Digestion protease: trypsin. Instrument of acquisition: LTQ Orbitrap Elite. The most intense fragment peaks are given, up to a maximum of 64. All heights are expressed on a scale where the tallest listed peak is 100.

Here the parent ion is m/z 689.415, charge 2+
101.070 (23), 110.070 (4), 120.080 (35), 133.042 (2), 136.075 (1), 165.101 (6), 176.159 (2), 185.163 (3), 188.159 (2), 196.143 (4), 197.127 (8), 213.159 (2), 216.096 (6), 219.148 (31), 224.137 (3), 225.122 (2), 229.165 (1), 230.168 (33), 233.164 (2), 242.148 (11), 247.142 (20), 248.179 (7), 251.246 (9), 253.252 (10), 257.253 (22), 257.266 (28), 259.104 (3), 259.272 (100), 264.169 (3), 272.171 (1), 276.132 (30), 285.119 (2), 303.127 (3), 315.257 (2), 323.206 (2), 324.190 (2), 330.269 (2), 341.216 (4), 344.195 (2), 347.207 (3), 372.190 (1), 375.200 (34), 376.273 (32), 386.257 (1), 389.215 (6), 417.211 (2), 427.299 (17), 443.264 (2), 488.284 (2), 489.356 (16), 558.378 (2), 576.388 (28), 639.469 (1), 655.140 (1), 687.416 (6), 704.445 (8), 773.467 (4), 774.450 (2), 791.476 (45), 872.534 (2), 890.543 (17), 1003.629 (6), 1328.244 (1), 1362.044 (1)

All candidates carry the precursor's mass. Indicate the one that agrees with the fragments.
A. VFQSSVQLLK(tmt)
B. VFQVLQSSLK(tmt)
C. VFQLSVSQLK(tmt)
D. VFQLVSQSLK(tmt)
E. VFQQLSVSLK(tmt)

It's D: VFQLVSQSLK(tmt). Matched b and y fragment ions: 5 for A, 7 for B, 8 for C, 10 for D and 6 for E.

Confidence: 99%
Annotated peaks: immonium Q 101.070, immonium F 120.080, int LV-CO 185.163, int LV 213.159, int SQ 216.096, a2 219.148, whole tag 230.168, int QL 242.148, b2 247.142, int FQ 276.132, int SQS-H2O 285.119, int SQS 303.127, int QLV 341.216, a3 347.207, b3 375.200, y1 376.273, int FQL 389.215, b4 488.284, y2 489.356, y3-H2O 558.378, y3 576.388, y4-NH3 687.416, y4 704.445, y5-H2O 773.467, y5-NH3 774.450, y5 791.476, y6-H2O 872.534, y6 890.543, y7 1003.629